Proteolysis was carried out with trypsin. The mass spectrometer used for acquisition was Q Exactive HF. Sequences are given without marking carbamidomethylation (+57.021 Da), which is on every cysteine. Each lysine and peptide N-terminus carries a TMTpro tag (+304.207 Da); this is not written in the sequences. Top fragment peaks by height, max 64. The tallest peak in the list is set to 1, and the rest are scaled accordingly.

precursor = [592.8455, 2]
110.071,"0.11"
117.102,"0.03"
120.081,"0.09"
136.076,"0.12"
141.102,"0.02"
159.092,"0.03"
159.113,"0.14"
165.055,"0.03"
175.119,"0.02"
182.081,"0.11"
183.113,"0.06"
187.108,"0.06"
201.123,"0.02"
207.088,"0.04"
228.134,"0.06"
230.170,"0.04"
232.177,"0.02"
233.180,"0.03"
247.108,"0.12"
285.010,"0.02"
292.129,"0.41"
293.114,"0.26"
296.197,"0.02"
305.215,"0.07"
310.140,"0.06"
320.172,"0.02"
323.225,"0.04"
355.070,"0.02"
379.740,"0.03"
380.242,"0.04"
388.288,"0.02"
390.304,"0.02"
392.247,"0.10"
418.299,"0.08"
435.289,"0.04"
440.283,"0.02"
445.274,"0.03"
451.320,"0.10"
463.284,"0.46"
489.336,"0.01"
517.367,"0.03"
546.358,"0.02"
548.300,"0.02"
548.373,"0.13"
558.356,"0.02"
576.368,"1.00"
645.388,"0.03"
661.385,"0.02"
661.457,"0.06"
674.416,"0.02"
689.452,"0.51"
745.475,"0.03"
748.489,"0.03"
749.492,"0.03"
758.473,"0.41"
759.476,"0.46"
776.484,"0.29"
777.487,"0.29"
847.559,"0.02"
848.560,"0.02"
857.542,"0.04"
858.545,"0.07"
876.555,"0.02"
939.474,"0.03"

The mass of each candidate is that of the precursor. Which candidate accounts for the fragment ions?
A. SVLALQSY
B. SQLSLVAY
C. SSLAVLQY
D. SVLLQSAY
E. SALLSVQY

Choice E (SALLSVQY).

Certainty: 99%
Fragment annotation: y1 +Y = 182.081 | y2 +Q = 310.140 | b1 +S = 392.247 | b2 +A = 463.284 | b3 +L = 576.368 | b4 +L = 689.452 | b5 +S = 776.484 | y2-H2O = 292.129 | y2-NH3 = 293.114 | b2-H2O = 445.274 | b3-H2O = 558.356 | b5-H2O = 758.473 | b6-H2O = 857.542 | a2 = 435.289 | a3 = 548.373 | a4 = 661.457 | a5 = 748.489 | internal-SV-CO = 159.113 | internal-LS-H2O = 183.113 | internal-SV = 187.108 | internal-LS = 201.123 | internal-VQ = 228.134 | Imm-Y = 136.076 | intact tag = 305.215 | b5 isotope = 777.487